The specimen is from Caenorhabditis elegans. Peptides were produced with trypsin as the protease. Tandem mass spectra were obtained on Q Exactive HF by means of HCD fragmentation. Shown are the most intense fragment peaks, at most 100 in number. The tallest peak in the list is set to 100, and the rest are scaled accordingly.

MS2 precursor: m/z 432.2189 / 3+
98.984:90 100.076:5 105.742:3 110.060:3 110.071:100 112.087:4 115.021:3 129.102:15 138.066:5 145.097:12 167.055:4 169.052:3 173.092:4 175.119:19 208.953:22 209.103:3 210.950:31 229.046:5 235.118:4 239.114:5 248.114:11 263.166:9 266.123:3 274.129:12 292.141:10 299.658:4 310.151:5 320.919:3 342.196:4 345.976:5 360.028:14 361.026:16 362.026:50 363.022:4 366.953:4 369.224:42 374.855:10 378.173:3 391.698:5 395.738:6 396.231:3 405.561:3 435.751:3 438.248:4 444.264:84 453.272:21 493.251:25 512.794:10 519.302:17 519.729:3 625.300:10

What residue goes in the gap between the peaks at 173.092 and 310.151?
Peak-to-peak difference 137.059; matches histidine (H), residue mass 137.059.

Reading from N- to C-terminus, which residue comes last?
Arginine, symbol R.

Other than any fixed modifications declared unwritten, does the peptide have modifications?
Yes, phosphorylation on S8.

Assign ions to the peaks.
175.119	y1+ +R
369.224	y3+ +PP
493.251	y8++
374.855	y9+++ +H
173.092	b2+ +AT
310.151	b3+ +H
438.248	y4-H3PO4+
395.738	y7-H3PO4++
444.264	y8-H3PO4++
512.794	y9-H3PO4++
292.141	b3-H2O+
145.097	a2+
235.118	HP internal
239.114	TH internal
110.071	imm. H
112.087	imm. R-NH3

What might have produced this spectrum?
1. ATHPPVRS[Phospho]PPR [99%]